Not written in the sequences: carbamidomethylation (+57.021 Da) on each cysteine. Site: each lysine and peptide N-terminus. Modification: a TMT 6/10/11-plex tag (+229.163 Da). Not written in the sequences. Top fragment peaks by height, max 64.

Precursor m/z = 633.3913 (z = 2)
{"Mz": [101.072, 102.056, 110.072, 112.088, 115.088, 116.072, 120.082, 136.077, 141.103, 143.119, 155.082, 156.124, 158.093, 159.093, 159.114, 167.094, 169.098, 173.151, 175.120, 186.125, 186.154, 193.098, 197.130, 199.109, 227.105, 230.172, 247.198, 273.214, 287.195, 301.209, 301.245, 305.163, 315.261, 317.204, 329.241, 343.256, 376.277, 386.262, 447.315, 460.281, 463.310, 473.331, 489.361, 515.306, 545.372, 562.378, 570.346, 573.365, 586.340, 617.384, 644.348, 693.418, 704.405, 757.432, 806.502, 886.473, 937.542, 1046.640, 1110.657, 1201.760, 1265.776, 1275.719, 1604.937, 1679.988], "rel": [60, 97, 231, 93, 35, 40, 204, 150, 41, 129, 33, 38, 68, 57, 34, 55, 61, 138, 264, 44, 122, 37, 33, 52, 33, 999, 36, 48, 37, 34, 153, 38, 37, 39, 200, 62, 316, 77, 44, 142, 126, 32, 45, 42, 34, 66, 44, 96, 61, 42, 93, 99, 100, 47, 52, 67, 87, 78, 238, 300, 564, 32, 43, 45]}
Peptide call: VMIMVSK
Confidence in the match: probable
Alternatives: VMLMVSK - unlikely
The sequence fits with Ile and with Leu.
Modifications: only the fixed ones | Formula: C51[13C]8H106N10[15N]2O13S2 | Theoretical neutral mass: 1264.7653 Da | Precursor mass error: +2.2 ppm | Matched intensity: 44% | Backbone bonds with an ion: 6 of 6 | Neutral mass: 1264.768 Da
Annotation, taking the likeliest candidate: 230.17 [tag ion], 1265.78 [prec], 376.28 [y1], 329.24 [b1], 301.25 [a1], 460.28 [b2], 463.31 [y2], 704.41 [b4], 693.42 [y4], 573.37 [b3], 937.54 [y6], 562.38 [y3], 806.50 [y5], 545.37 [a3]

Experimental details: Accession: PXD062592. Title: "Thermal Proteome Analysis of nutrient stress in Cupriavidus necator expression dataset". Taxon: Cupriavidus necator H16. Sample conditions: strain: H16; material: cells. The protein sample was treated with trypsin for digestion. Instrument used: Q Exactive. Note that fragments of known charge are reported as if singly charged.